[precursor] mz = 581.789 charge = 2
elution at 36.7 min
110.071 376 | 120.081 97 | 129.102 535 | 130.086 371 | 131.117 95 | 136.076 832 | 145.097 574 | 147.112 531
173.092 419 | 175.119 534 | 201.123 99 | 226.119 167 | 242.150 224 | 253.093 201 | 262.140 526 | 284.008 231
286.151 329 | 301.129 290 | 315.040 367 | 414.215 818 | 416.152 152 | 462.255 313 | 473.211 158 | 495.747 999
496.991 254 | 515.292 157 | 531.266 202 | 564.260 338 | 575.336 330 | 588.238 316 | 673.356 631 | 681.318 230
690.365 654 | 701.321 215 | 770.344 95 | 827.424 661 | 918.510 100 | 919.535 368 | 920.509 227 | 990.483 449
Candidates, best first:
1) TAYHDISLDK, 99%
Modified residues: none
Share of listed intensity explained: 70%
Taxon: Homo sapiens
Observed mass: 1161.563 Da
Fragment assignments: y1 (147.112) | y2 (262.140) | y4 (462.255) | y5 (575.336) | y6 (690.365) | y7 (827.424) | y7²⁺ (414.215) | y8 (990.483) | y8²⁺ (495.747) | y9²⁺ (531.266) | b2 (173.092) | b4 (473.211) | b5 (588.238) | b6 (701.321) | y1-H2O (129.102) | y1-NH3 (130.086) | b7-H2O (770.344) | a2 (145.097) | IS internal (201.123) | HD internal (253.093) | YH internal (301.129) | YHD internal (416.152) | imm. H (110.071) | imm. Y (136.076)

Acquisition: The sample was prepared from Homo sapiens. Fragmentation type: HCD.